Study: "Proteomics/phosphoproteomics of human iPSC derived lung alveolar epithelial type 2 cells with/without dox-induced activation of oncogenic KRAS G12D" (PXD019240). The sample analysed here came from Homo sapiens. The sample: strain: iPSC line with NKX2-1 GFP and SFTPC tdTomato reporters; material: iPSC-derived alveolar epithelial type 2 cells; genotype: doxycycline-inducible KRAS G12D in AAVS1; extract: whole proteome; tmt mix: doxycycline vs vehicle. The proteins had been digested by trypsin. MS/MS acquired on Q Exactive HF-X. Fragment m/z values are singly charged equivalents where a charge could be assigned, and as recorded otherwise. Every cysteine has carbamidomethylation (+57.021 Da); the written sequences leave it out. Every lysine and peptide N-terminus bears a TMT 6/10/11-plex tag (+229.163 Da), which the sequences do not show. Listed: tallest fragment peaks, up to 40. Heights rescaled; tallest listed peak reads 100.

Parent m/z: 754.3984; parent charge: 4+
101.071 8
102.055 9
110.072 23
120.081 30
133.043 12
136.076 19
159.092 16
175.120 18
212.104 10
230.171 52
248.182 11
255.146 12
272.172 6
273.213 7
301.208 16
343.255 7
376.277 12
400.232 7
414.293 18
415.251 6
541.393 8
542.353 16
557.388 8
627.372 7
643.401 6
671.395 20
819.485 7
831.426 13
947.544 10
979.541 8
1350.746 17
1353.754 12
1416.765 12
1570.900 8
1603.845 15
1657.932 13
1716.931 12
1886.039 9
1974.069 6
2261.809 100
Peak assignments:
mz,ion
101.07,imm. Q
102.06,imm. E
120.08,imm. F
133.04,imm. C(cam)
159.09,imm. W
175.12,y1
230.17,cleaved tag
273.21,a1
301.21,b1
400.23,y3
414.29,b2
542.35,b3
627.37,y5
643.40,a4
671.40,b4
831.43,b5
1416.77,y12
1886.04,y16
Call: ALQECPNSGILWSEAIFLEARPQR
ID confidence: 90%
Molecular formula: C131[13C]4H213N36[15N]O39S; Error: -0.1 ppm; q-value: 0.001; Protein: Pre-mRNA-processing factor 6 (PRPF6, O94906); Measured neutral mass: 3013.564 Da; Stretches of unproven order: P6-S8, G9-W12, S13-E19, A20-R21, P22-Q23